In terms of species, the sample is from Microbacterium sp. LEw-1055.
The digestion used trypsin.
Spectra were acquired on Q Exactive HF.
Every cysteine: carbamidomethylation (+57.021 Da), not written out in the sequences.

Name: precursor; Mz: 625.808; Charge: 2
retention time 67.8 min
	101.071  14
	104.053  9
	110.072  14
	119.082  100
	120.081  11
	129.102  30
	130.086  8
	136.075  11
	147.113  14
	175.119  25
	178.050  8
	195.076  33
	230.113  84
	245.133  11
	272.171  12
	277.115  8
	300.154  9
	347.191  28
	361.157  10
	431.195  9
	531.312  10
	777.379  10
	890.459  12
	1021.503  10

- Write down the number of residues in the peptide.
  11 residues long.

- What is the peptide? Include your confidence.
  - TQMLMDAIAEK 0.99

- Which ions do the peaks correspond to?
  * 147.113 = y1
* 347.191 = y3
* 531.312 = y5
* 777.379 = y7
* 890.459 = y8
* 1021.503 = y9
* 230.113 = b2
* 361.157 = b3
* 129.102 = y1-H2O
* 130.086 = y1-NH3
* 300.154 = internal-DAI
* 431.195 = internal-LMDA
* 101.071 = immonium Q
* 104.053 = immonium M